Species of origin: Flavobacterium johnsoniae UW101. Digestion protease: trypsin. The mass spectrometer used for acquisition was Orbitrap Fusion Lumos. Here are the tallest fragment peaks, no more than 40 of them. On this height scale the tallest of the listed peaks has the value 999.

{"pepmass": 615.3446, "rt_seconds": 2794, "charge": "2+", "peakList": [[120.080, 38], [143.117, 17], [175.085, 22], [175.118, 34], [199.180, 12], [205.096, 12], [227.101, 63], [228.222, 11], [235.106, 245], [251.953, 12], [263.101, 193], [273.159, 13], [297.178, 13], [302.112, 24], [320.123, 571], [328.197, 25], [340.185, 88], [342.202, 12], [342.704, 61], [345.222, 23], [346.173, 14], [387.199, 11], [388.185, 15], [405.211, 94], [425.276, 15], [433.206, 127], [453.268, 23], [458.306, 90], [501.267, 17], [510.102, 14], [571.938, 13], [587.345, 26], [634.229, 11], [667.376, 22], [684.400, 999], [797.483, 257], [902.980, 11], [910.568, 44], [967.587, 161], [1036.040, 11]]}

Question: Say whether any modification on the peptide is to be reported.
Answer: No, none.

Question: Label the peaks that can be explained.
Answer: y(1) (175.118), y(3) (345.222), y(4) (458.306), y(5) (587.345), y(6) (684.400), y(6)(2+) (342.704), y(7) (797.483), y(8) (910.568), y(9) (967.587), b(2) (263.101), b(3) (320.123), b(4) (433.206), y(3)-NH3 (328.197), y(6)-NH3 (667.376), b(3)-H2O (302.112), a(2) (235.106), a(4) (405.211), int(FG) (205.096), int(PE) (227.101), int(IPE) (340.185), int(LIPE) (453.268), immonium F (120.080)

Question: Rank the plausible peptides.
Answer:
1. DFGLIPEIIGR: 0.99